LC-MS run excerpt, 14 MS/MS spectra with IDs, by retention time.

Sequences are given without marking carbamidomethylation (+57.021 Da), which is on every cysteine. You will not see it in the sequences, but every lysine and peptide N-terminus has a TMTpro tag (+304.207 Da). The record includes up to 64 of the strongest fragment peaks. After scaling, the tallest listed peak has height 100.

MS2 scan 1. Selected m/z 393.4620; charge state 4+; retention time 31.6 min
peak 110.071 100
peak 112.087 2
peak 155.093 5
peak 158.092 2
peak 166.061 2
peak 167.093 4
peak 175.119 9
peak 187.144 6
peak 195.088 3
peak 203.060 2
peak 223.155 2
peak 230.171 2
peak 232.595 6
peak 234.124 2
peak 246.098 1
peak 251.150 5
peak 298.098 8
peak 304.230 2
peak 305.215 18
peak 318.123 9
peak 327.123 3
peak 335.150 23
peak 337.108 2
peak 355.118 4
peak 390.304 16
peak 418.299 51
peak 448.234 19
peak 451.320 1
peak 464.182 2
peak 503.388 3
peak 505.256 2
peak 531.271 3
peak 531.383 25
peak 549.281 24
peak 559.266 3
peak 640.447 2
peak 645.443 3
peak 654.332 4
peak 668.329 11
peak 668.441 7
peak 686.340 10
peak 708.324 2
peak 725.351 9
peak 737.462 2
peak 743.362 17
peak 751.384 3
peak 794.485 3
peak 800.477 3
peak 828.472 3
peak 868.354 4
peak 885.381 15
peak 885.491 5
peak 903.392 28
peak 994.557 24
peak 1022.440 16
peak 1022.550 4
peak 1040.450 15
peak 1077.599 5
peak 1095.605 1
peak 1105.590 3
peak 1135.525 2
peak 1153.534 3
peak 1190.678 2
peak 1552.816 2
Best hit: LLHCGHTICR
Chance of being right: 99%
Not ruled out: nothing close
Mods: only the fixed ones; Measured neutral mass: 1569.819 Da
Fragment ions:
imm(H)	110.071
imm(R-NH3)	112.087
y_1-NH3	158.092
internal-GH-CO	167.093
y_1	175.119
internal-GH	195.088
internal-LH-CO	223.155
internal-LH	251.150
internal-HC	298.098
whole tag	305.215
y_2-NH3	318.123
y_2	335.150
internal-HCG	355.118
a_1	390.304
b_1	418.299
y_3	448.234
a_2	503.388
y_4-H2O	531.271
b_2	531.383
y_4	549.281
a_3	640.447
y_5-H2O	668.329
b_3	668.441
y_5	686.340
y_6-H2O	725.351
y_6	743.362
a_4	800.477
b_4	828.472
y_7-H2O	885.381
b_5	885.491
y_7	903.392
a_6	994.557
y_8-H2O	1022.440
b_6	1022.550
y_8	1040.450
b_7-H2O	1105.590
y_9-H2O	1135.525
y_9	1153.534

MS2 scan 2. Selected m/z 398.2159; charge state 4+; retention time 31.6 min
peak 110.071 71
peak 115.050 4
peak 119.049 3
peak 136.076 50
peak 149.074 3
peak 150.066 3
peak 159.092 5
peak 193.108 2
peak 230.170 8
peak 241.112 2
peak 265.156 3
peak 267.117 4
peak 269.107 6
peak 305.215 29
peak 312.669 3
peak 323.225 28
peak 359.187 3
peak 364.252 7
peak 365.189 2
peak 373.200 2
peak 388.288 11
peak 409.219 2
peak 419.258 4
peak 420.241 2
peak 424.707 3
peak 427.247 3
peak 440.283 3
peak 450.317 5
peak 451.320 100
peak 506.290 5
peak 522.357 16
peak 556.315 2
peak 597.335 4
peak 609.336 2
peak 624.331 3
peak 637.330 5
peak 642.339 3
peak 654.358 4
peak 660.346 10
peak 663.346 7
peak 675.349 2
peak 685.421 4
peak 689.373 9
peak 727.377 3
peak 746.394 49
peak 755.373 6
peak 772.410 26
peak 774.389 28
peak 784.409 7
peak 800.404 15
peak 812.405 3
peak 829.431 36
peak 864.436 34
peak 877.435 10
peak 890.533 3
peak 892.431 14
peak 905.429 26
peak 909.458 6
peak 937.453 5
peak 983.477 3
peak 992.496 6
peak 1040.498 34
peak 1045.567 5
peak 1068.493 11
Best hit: GGSMHMYAK
Chance of being right: 99%
Not ruled out: nothing close
Mods: only the fixed ones; Measured neutral mass: 1588.834 Da
Fragment ions:
imm(H)	110.071
imm(Y)	136.076
internal-MH-CO	241.112
internal-MH	269.107
whole tag	305.215
b_2	419.258
y_1	451.320
b_3	506.290
y_2	522.357
a_4	609.336
b_4	637.330
y_3	685.421
a_5	746.394
b_5	774.389
a_6	877.435
b_6	905.429
a_7	1040.498
b_7	1068.493

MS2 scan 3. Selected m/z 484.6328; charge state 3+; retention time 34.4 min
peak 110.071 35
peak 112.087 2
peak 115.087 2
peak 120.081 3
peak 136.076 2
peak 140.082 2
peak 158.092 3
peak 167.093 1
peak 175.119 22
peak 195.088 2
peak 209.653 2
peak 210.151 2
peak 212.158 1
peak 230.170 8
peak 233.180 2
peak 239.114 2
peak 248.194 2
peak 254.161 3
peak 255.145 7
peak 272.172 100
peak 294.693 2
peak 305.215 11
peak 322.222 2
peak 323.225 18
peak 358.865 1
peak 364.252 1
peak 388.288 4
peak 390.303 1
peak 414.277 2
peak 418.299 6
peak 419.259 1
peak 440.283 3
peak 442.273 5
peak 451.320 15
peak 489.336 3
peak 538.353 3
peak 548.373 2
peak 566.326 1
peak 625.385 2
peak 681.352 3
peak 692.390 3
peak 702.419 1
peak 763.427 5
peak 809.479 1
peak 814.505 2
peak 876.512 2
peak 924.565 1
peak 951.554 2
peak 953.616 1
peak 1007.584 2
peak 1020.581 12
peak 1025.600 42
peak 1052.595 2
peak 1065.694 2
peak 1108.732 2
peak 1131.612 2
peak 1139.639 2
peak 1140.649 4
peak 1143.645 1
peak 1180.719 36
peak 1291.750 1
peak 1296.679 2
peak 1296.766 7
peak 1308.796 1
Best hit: LAGSKDPR
Chance of being right: 98%
Not ruled out: nothing close
Mods: only the fixed ones; Measured neutral mass: 1450.877 Da
Fragment ions:
imm(R-NH3)	112.087
y_1-NH3	158.092
y_1	175.119
y_2-H2O	254.161
y_2-NH3	255.145
y_2	272.172
whole tag	305.215
a_1	390.303
b_1	418.299
b_2	489.336
internal-GSKD	692.390
b_5	1065.694
b_6	1180.719

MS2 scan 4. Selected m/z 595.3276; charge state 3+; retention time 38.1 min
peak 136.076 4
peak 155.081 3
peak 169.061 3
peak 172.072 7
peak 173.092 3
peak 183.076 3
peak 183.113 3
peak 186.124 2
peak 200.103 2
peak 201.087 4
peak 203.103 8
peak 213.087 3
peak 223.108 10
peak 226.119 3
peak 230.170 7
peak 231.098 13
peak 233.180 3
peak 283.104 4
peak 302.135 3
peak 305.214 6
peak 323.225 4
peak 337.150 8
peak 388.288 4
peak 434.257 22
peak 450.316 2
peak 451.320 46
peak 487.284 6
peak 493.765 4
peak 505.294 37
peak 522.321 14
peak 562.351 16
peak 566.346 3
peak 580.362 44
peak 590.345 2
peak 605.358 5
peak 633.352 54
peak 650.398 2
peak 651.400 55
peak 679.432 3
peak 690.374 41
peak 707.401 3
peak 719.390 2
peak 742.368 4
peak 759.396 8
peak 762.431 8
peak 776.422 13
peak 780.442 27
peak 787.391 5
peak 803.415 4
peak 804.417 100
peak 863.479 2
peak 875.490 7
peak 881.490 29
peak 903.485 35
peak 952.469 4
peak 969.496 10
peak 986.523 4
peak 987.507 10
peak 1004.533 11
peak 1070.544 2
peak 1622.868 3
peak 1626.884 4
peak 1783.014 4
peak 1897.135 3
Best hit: EAQGNVTEAEK
Chance of being right: 99%
Not ruled out: nothing close
Mods: only the fixed ones; Measured neutral mass: 1782.961 Da
Fragment ions:
internal-GN	172.072
internal-EA-CO	173.092
internal-EA-H2O	183.076
internal-AQ	200.103
internal-EA	201.087
internal-TE-CO	203.103
internal-TE-H2O	213.087
internal-TE	231.098
internal-TEA	302.135
whole tag	305.214
b_1	434.257
y_1	451.320
b_2-H2O	487.284
b_2	505.294
y_2-H2O	562.351
y_2	580.362
a_3	605.358
b_3	633.352
y_3	651.400
b_4	690.374
y_4-H2O	762.431
a_5	776.422
y_4	780.442
b_5-NH3	787.391
b_5	804.417
y_5-H2O	863.479
a_6	875.490
y_5	881.490
b_6	903.485
b_7-H2O	986.523
b_7-NH3	987.507
b_7	1004.533

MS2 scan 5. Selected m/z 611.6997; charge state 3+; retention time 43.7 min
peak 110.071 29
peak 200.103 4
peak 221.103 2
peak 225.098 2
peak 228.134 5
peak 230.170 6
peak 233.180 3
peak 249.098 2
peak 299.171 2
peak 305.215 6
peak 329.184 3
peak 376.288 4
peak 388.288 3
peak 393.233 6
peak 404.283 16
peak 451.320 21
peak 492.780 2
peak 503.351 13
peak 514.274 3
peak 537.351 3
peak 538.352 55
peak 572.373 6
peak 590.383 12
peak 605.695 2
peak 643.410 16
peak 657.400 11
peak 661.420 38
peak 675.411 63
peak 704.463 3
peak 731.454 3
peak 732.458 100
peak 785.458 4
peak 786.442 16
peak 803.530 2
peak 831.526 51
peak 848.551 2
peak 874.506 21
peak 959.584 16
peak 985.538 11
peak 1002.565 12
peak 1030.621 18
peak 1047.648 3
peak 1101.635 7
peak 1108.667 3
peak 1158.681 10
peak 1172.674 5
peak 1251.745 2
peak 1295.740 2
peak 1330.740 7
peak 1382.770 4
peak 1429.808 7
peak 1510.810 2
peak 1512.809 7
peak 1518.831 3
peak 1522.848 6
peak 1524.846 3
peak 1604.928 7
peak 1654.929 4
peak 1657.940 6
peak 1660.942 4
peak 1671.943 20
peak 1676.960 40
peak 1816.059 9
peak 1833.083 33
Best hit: VVSAAVQAQHSK
Chance of being right: 99%
Not ruled out: nothing close
Mods: only the fixed ones; Measured neutral mass: 1832.077 Da
Fragment ions:
imm(H)	110.071
internal-QA	200.103
internal-HS	225.098
internal-VQ	228.134
internal-AVQ	299.171
whole tag	305.215
internal-VSAA	329.184
a_1	376.288
y_4-H2O++	393.233
b_1	404.283
y_1	451.320
y_6-H2O++	492.780
b_2	503.351
y_2	538.352
b_3-H2O	572.373
b_3	590.383
prec-H2O+++	605.695
b_4-H2O	643.410
y_3-H2O	657.400
b_4	661.420
y_3	675.411
a_5	704.463
b_5	732.458
y_4-H2O	785.458
y_4-NH3	786.442
a_6	803.530
b_6	831.526
y_5	874.506
b_7	959.584
y_6-NH3	985.538
y_6	1002.565
b_8	1030.621
y_7	1101.635
b_9	1158.681
y_8	1172.674
b_10	1295.740
y_10	1330.740
b_11	1382.770
y_11	1429.808
prec	1833.083

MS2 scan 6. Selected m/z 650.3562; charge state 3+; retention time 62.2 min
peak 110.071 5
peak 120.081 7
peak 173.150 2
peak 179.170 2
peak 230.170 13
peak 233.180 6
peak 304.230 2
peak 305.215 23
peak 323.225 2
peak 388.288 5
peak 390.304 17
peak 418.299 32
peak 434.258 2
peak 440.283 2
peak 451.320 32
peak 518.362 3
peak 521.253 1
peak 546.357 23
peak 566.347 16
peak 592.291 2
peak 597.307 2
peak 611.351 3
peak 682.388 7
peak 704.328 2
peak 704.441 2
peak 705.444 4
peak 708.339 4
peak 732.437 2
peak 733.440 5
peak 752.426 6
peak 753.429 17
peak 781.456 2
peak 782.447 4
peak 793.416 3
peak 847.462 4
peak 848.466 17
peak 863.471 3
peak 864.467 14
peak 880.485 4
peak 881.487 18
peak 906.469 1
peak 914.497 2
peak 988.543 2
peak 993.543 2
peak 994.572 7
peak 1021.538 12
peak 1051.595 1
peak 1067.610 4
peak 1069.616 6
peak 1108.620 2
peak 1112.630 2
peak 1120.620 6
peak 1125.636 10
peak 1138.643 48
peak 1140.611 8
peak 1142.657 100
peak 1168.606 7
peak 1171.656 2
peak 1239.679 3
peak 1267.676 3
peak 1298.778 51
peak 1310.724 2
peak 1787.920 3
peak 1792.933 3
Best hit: RDSFPNFVACK
Chance of being right: 90%
Not ruled out: nothing close
Mods: only the fixed ones; Measured neutral mass: 1948.047 Da
Fragment ions:
imm(F)	120.081
whole tag	305.215
y_1	451.320
y_2	611.351
y_3	682.388
y_4	781.456
b_4-NH3	793.416
a_6	993.543
b_6	1021.538
a_7	1140.611
b_7	1168.606
a_8	1239.679
b_8	1267.676

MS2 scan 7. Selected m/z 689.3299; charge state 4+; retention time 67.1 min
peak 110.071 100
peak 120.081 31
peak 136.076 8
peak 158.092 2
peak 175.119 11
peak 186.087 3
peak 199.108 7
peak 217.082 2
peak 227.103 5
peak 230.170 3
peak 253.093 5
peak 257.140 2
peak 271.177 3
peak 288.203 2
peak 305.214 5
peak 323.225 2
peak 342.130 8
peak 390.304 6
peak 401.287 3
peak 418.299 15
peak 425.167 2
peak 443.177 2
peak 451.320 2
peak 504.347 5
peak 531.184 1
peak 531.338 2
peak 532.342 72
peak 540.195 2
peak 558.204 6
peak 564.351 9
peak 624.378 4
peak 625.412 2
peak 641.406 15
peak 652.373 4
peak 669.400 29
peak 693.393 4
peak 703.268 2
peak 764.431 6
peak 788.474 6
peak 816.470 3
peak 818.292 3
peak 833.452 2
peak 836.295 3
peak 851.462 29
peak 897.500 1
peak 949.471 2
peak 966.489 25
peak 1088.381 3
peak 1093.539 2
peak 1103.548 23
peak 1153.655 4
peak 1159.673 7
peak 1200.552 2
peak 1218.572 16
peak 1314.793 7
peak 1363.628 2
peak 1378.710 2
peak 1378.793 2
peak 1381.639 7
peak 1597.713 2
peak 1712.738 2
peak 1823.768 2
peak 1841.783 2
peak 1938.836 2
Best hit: INHFPEDTDYDHDSAEYLLR
Chance of being right: 99%
Not ruled out: nothing close
Mods: only the fixed ones; Measured neutral mass: 2753.290 Da
Fragment ions:
imm(H)	110.071
imm(F)	120.081
imm(Y)	136.076
y_1-NH3	158.092
y_1	175.119
internal-PE-CO	199.108
internal-DT	217.082
internal-PE	227.103
internal-DH	253.093
y_2-NH3	271.177
y_2	288.203
whole tag	305.214
internal-PED	342.130
a_1	390.304
y_3	401.287
b_1	418.299
internal-PEDT	443.177
a_2	504.347
internal-DYDH	531.184
b_2	532.342
internal-PEDTD	558.204
y_4	564.351
a_3	641.406
b_3-NH3	652.373
b_3	669.400
y_5	693.393
y_6	764.431
a_4	788.474
b_4	816.470
y_7-H2O	833.452
y_7	851.462
y_8-NH3	949.471
y_8	966.489
y_9	1103.548
y_10	1218.572
y_11-H2O	1363.628
y_11	1381.639
y_13	1597.713
y_14	1712.738
y_15-H2O	1823.768
y_15	1841.783
y_16	1938.836

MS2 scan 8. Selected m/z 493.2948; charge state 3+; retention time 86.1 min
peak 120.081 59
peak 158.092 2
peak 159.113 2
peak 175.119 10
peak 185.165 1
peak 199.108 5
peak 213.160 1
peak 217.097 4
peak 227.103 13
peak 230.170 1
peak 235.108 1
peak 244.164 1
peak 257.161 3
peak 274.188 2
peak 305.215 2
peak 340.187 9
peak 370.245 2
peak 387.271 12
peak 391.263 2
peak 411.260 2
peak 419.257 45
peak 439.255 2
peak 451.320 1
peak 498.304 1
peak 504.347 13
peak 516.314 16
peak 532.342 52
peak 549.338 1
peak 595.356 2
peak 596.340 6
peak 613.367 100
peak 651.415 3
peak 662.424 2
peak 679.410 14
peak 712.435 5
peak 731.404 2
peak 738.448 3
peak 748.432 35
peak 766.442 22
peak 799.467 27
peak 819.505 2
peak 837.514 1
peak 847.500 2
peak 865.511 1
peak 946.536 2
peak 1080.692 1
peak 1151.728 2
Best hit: NIFSVPEIVR
Chance of being right: 99%
Not ruled out: nothing close
Mods: only the fixed ones; Measured neutral mass: 1476.863 Da
Fragment ions:
imm(F)	120.081
y_1-NH3	158.092
y_1	175.119
internal-IV-CO	185.165
internal-PE-CO	199.108
internal-IV	213.160
internal-FS-H2O	217.097
internal-PE	227.103
internal-FS	235.108
y_2-NH3	257.161
y_2	274.188
whole tag	305.215
internal-PEI	340.187
y_3-NH3	370.245
y_3	387.271
a_1	391.263
b_1	419.257
internal-VPEI	439.255
y_4-H2O	498.304
a_2	504.347
y_4	516.314
b_2	532.342
y_5-H2O	595.356
y_5-NH3	596.340
y_5	613.367
a_3	651.415
b_3	679.410
y_6	712.435
a_4	738.448
b_4-H2O	748.432
b_4	766.442
y_7	799.467
a_5	837.514
b_5-H2O	847.500
b_5	865.511
y_8	946.536

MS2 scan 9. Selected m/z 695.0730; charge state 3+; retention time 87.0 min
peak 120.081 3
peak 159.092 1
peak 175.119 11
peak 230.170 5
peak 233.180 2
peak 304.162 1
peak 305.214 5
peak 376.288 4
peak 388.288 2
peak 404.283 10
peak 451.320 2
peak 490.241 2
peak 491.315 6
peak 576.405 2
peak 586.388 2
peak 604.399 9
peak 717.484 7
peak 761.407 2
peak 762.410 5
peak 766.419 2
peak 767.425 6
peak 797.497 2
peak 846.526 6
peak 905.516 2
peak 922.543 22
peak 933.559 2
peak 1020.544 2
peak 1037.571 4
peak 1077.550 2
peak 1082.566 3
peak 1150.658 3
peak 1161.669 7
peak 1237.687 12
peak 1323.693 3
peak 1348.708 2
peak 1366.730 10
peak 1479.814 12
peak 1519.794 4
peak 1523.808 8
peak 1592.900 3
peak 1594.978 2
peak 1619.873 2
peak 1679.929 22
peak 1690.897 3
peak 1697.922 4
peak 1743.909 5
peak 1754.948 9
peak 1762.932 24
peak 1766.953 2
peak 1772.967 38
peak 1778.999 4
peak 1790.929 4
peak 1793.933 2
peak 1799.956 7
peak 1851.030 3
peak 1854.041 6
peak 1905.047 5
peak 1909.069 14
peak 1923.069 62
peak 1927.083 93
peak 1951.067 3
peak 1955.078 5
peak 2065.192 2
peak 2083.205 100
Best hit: VSILESLDKWER
Chance of being right: 99%
Not ruled out: nothing close
Mods: only the fixed ones; Measured neutral mass: 2082.197 Da
Fragment ions:
imm(W)	159.092
y_1	175.119
y_2	304.162
whole tag	305.214
a_1	376.288
b_1	404.283
y_3	490.241
b_2	491.315
a_3	576.405
b_3-H2O	586.388
b_3	604.399
b_4	717.484
b_9++	797.497
b_5	846.526
y_4-NH3	905.516
y_4	922.543
b_6	933.559
y_5-NH3	1020.544
y_5	1037.571
y_6	1150.658
b_8	1161.669
y_7	1237.687
y_8-H2O	1348.708
y_8	1366.730
y_9	1479.814
y_10	1592.900
y_11	1679.929
prec	2083.205

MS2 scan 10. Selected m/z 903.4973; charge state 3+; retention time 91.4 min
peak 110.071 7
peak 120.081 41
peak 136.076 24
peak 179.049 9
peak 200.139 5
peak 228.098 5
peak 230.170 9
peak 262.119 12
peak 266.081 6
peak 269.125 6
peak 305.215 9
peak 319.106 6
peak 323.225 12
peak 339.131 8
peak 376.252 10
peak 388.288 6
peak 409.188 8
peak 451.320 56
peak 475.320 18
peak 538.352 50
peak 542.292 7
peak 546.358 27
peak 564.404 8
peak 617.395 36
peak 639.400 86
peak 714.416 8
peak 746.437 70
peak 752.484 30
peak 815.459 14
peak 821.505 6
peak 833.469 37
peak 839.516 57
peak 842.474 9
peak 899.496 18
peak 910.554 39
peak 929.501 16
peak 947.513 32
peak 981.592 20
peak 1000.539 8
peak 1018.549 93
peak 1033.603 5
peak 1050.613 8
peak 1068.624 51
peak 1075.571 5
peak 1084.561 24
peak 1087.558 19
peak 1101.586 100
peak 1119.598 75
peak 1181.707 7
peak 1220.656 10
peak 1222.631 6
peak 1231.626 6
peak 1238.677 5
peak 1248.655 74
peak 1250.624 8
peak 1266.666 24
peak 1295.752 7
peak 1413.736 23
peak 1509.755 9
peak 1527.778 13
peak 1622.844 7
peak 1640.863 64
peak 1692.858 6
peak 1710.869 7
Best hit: AVAAESNATFFNISAASLTSK
Chance of being right: 99%
Not ruled out: nothing close
Mods: only the fixed ones; Measured neutral mass: 2707.470 Da
Fragment ions:
imm(F)	120.081
internal-FN	262.119
whole tag	305.215
b_1	376.252
internal-FFN	409.188
y_1	451.320
b_2	475.320
y_2	538.352
b_3	546.358
b_4	617.395
y_3	639.400
b_5	746.437
y_4	752.484
b_6-H2O	815.459
y_5-H2O	821.505
b_6	833.469
y_5	839.516
y_6	910.554
b_7-H2O	929.501
b_7	947.513
y_7	981.592
b_8-H2O	1000.539
b_8	1018.549
y_8-H2O	1050.613
y_8	1068.624
b_9-H2O	1101.586
b_9	1119.598
y_9	1181.707
a_10	1238.677
b_10-H2O	1248.655
b_10	1266.666
y_10	1295.752
b_11	1413.736
b_12-H2O	1509.755
b_12	1527.778
b_13-H2O	1622.844
b_13	1640.863
b_14-NH3	1710.869

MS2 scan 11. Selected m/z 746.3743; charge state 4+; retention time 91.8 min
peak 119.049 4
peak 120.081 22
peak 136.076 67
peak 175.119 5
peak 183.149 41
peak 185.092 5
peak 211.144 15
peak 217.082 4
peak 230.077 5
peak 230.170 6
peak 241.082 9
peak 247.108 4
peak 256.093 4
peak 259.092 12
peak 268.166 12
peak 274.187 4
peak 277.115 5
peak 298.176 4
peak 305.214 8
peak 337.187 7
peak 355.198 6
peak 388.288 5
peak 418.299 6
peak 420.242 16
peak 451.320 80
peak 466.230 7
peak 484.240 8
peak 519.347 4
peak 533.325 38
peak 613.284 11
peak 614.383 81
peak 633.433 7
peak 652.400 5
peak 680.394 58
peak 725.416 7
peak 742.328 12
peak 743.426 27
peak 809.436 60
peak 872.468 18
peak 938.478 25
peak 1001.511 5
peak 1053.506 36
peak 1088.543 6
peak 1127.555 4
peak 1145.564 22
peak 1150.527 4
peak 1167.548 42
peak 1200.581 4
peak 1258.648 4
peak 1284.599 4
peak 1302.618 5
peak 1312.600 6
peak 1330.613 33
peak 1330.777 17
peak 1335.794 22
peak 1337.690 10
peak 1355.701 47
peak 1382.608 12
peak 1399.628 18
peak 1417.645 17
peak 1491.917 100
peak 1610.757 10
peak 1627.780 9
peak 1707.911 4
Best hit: DIFEEDNYSPIPIGSEEEYK
Chance of being right: 99%
Not ruled out: nothing close
Mods: only the fixed ones; Measured neutral mass: 2981.468 Da
Fragment ions:
imm(F)	120.081
imm(Y)	136.076
internal-PI-CO	183.149
internal-SP	185.092
internal-PI	211.144
internal-SE	217.082
internal-DN	230.077
internal-EE-H2O	241.082
internal-EE	259.092
internal-PIG	268.166
internal-SPI	298.176
whole tag	305.214
internal-PIGS	355.198
b_1	420.242
y_1	451.320
internal-PIGSE	484.240
b_2	533.325
internal-PIGSEE	613.284
y_2	614.383
a_3	652.400
b_3	680.394
y_3-H2O	725.416
y_3	743.426
b_4	809.436
y_4	872.468
b_5	938.478
y_5	1001.511
b_6	1053.506
y_6	1088.543
y_7-H2O	1127.555
y_7	1145.564
b_7-NH3	1150.527
b_7	1167.548
y_8	1258.648
a_8	1302.618
b_8-H2O	1312.600
b_8	1330.613
y_9-H2O	1337.690
y_9	1355.701
b_9-H2O	1399.628
b_9	1417.645
b_11-NH3	1610.757
b_11	1627.780

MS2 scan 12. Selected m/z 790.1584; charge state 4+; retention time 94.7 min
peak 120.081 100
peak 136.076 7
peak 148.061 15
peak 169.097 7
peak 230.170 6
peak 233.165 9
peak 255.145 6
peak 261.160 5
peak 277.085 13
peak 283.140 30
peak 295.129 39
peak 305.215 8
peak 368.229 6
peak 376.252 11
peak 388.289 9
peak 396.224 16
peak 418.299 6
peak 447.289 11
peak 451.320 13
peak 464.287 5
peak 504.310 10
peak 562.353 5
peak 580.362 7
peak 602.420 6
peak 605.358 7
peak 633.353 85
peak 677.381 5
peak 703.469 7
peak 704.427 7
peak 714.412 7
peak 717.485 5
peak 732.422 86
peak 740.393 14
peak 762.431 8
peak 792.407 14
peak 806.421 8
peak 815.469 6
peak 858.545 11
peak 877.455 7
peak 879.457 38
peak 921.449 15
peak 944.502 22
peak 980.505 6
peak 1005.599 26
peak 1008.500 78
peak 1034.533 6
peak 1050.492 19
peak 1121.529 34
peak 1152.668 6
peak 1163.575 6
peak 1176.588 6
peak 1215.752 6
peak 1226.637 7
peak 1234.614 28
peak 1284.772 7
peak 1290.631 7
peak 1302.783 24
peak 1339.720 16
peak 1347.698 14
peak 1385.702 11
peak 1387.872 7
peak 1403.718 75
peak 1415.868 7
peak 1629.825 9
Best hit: AAGEVM[Oxidation]EPANLLAEEKDEDLLFE
Chance of being right: 99%
Not ruled out: nothing close
Mods: oxidation on M6; Measured neutral mass: 3156.604 Da
Fragment ions:
imm(F)	120.081
y_1	148.061
internal-PA	169.097
internal-LF-CO	233.165
internal-LF	261.160
internal-M[Oxidation]E	277.085
internal-PAN	283.140
y_2	295.129
whole tag	305.215
b_1	376.252
internal-PANL	396.224
b_2	447.289
b_3	504.310
internal-EK	562.353
a_4	605.358
b_4	633.353
internal-EKD	677.381
a_5	704.427
b_5-H2O	714.412
b_5	732.422
internal-AEEK	762.431
internal-KDED	792.407
internal-EEKD	806.421
b_6	879.457
b_7-CH4SO	944.502
a_7	980.505
b_7	1008.500
b_9	1176.588
b_10-CH4SO	1226.637
b_10	1290.631
b_11-CH4SO	1339.720
b_11-H2O	1385.702
b_11	1403.718

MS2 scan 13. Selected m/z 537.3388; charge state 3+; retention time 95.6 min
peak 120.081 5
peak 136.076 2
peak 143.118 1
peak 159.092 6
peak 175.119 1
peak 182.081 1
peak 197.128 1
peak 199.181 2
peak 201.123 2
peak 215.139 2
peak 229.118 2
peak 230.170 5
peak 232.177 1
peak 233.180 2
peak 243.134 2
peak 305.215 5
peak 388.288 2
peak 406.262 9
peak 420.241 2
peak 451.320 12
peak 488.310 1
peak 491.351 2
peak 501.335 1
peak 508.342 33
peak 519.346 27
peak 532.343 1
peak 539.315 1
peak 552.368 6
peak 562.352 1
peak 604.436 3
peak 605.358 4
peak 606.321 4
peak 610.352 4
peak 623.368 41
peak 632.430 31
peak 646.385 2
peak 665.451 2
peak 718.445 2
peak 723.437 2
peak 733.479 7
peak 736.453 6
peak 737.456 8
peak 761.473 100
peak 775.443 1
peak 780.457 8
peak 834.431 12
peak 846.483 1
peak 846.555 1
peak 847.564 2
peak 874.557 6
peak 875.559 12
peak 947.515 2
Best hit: TLLEILDGK
Chance of being right: 99%
Not ruled out: nothing close
Mods: only the fixed ones; Measured neutral mass: 1608.995 Da
Fragment ions:
internal-LD-CO	201.123
internal-LE-CO	215.139
internal-LD	229.118
internal-LE	243.134
whole tag	305.215
b_1	406.262
y_1	451.320
a_2	491.351
b_2-H2O	501.335
y_2	508.342
b_2	519.346
a_3	604.436
y_3-H2O	605.358
y_3	623.368
b_3	632.430
y_4-H2O	718.445
a_4	733.479
y_4	736.453
b_4	761.473
b_5	874.557

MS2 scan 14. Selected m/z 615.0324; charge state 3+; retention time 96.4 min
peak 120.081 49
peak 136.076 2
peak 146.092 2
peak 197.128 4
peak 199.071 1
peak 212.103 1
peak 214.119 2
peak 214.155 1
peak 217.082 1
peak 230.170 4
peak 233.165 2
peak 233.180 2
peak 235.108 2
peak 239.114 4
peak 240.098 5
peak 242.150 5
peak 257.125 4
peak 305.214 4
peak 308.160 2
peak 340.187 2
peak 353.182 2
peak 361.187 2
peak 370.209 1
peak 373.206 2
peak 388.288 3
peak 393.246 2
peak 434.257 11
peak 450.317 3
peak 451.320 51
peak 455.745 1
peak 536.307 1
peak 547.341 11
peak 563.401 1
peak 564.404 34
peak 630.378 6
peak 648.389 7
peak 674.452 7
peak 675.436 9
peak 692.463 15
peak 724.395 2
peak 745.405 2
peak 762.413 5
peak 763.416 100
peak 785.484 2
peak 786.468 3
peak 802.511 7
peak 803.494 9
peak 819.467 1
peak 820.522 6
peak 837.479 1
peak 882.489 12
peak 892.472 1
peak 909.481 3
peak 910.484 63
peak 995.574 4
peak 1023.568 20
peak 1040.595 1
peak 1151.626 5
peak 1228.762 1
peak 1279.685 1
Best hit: ELTDFLQQLK
Chance of being right: 99%
Not ruled out: nothing close
Mods: only the fixed ones; Measured neutral mass: 1842.075 Da
Fragment ions:
imm(F)	120.081
internal-TD-H2O	199.071
internal-LQ-CO	214.155
internal-TD	217.082
internal-LQ	242.150
internal-QQ	257.125
whole tag	305.214
internal-LQQ	370.209
b_1	434.257
y_1	451.320
b_2	547.341
y_2	564.404
b_3-H2O	630.378
b_3	648.389
y_3-H2O	674.452
y_3-NH3	675.436
y_3	692.463
b_4-H2O	745.405
b_4	763.416
y_4-H2O	802.511
y_4-NH3	803.494
y_4	820.522
a_5	882.489
b_5-H2O	892.472
b_5	910.484
a_6	995.574
b_6	1023.568
b_7	1151.626
b_8	1279.685

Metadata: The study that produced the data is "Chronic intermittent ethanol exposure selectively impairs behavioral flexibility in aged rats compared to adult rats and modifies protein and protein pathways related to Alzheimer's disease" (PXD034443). The sample material stems from Rattus norvegicus. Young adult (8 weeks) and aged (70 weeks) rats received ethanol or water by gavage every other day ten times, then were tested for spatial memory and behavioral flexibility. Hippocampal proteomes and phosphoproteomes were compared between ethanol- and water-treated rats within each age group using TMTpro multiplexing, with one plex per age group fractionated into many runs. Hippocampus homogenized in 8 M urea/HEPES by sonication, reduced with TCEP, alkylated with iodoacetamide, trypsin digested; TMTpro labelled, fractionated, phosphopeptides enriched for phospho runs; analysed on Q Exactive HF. Conditions of this sample: material: hippocampus; time: young adult (8 weeks old at start); tmt mix: ethanol gavage and water gavage rats; fraction: 12. The protease used was trypsin. The experiment used Q Exactive HF as its mass spectrometer.